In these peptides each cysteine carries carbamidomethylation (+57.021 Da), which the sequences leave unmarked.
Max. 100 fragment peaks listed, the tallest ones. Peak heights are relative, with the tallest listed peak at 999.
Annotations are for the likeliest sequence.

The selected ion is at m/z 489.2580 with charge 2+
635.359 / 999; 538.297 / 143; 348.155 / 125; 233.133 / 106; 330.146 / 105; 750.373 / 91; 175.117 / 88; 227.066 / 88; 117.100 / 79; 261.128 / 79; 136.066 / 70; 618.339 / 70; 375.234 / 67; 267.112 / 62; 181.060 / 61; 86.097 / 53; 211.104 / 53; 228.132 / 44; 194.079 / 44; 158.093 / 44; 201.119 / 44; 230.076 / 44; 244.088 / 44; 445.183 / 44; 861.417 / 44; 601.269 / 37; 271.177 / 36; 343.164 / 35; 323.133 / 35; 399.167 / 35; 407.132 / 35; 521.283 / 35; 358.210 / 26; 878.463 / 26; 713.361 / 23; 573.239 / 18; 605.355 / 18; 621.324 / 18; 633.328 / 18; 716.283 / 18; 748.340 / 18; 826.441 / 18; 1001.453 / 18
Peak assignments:
635.359 y5
538.297 y4
348.155 PYS internal
330.146 PYS-H2O internal
750.373 y6
175.117 y1
261.128 PY internal
618.339 y5-NH3
375.234 y3
86.097 imm(L/I)
211.104 b2-NH3
228.132 b2
158.093 y1-NH3
201.119 SL internal
244.088 QD internal
861.417 y7-NH3
271.177 y2-NH3
343.164 b3
521.283 y4-NH3
358.210 y3-NH3
878.463 y7
Sequence: VQDPYSLR
Estimated confidence: confident, 99%
Bonds covered: 6 of 7
Neutral mass: 976.501 Da

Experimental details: Proteolysis was carried out with trypsin.